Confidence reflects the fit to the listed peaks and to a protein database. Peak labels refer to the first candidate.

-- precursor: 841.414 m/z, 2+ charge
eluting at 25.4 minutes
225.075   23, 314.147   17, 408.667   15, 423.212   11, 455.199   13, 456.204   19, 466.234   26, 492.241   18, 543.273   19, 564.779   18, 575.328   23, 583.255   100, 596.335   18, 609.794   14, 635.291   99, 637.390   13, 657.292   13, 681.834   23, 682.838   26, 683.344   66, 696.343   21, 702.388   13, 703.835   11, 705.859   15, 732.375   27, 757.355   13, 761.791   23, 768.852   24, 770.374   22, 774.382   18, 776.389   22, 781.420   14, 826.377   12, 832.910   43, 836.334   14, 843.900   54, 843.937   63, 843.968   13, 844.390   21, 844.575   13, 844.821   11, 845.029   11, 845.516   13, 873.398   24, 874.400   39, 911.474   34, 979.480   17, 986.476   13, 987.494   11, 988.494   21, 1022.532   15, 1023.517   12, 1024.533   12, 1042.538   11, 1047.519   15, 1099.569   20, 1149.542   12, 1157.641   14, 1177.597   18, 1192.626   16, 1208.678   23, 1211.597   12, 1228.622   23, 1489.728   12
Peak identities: 423.212 [y3], 455.199 [b4], 583.255 [b5], 635.291 [y5], 682.838 [y11^2], 696.343 [b6], 703.835 [b12^2], 732.375 [y12^2], 873.398 [y7], 986.476 [y8], 1047.519 [b9], 1099.569 [y9]
Candidates:
* MSVHQIITHPDFEK - very strong
Monoisotopic mass: 1680.8294 Da
Observed mass: 1680.813 Da
Stretches of unproven order: M1-S2, T8-H9, P10-D11, E13-K14

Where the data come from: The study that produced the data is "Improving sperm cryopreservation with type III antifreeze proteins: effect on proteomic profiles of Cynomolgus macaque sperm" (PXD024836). Sample conditions: organism: Macaca fascicularis; material: sperm. The proteins were cleaved with trypsin. Spectra from timsTOF Pro.